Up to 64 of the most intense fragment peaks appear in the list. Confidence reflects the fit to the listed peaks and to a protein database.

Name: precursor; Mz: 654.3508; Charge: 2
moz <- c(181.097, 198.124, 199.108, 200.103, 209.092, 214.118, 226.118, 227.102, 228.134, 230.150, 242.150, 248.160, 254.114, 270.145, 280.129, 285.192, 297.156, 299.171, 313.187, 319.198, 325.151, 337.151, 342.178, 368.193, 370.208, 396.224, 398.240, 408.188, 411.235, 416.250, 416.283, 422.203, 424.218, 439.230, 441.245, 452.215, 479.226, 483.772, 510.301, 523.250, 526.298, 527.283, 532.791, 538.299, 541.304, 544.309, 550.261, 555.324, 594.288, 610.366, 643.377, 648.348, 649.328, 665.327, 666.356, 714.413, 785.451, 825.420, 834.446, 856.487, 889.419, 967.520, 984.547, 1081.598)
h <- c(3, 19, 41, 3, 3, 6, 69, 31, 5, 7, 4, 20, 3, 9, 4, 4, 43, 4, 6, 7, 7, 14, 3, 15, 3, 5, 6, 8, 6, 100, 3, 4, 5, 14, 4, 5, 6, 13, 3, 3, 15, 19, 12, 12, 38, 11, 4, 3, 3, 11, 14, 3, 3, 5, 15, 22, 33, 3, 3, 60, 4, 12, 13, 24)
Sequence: PEPQAAAVQPATK (99%)
Mods: none
Theoretical neutral mass: 1306.6881 Da
Mass error: -0.8 ppm
Cleavages seen: 10 of 12
Protein's organism: Chlorobaculum tepidum
Peptide ends: one end was not made by the enzyme
Stretches of unproven order: P1-E2, T12-K13
Fragment ions:
- internal PQ-CO, 198.124
- a2, 199.108
- internal QA, 200.103
- b2-H2O, 209.092
- internal AAA, 214.118
- internal PQ, 226.118
- b2, 227.102
- internal VQ, 228.134
- y2-H2O, 230.150
- internal AAV, 242.150
- y2, 248.160
- internal PAT, 270.145
- internal PQA, 297.156
- internal AVQ, 299.171
- y6-H2O++, 313.187
- y3, 319.198
- internal QAAA, 342.178
- internal PQAA, 368.193
- internal AAVQ, 370.208
- internal AVQP, 396.224
- y4-H2O, 398.240
- y4, 416.250
- a4, 424.218
- internal PQAAA, 439.230
- b4, 452.215
- y10-H2O++, 483.772
- b5, 523.250
- y5-H2O, 526.298
- y5-NH3, 527.283
- y11-NH3++, 532.791
- internal PQAAAV, 538.299
- y11++, 541.304
- y5, 544.309
- b6, 594.288
- y6, 643.377
- b7, 665.327
- y7, 714.413
- y8, 785.451
- y9, 856.487
- y10-NH3, 967.520
- y10, 984.547
- y11, 1081.598

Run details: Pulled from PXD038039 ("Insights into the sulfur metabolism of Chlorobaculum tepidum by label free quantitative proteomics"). The sample was obtained from Chlorobaculum tepidum TLS. Experimental condition: material: whole cell lysate; time: 20 hours post incubation. enzyme=trypsin. Precursors were fragmented using HCD.